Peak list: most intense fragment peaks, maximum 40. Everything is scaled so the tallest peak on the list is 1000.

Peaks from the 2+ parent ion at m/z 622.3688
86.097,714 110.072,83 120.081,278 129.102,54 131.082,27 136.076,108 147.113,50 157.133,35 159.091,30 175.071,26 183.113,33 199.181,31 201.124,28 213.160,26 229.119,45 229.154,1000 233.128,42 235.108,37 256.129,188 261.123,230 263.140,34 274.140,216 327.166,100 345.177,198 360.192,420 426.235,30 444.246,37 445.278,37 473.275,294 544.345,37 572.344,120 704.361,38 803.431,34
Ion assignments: y2 +PL at 229.154, b2 +SS at 175.071, b3 +V at 274.140, b4 +A at 345.177, b5 +V at 444.246, b7 +PY at 704.361, b8 +V at 803.431, b3-H2O at 256.129, b4-H2O at 327.166, b5-H2O at 426.235, internal VI at 213.160, internal PY-CO at 233.128, internal PY at 261.123, internal YV at 263.140, internal VPY at 360.192, internal PYVI at 473.275, internal PYVIV at 572.344, L/I immonium at 86.097, Y immonium at 136.076
Assignment: SSVAVPYVIVPL
How sure: 0.99
Modified residues: none
Precursor mass error: +0.5 ppm
Intensity explained: 83%
Bonds covered: 7 of 11
Source protein: Complement C3 (C3, Q2UVX4)
Organism: Bos taurus

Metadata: The proteins were cleaved with trypsin. For these measurements the instrument was Q Exactive Plus.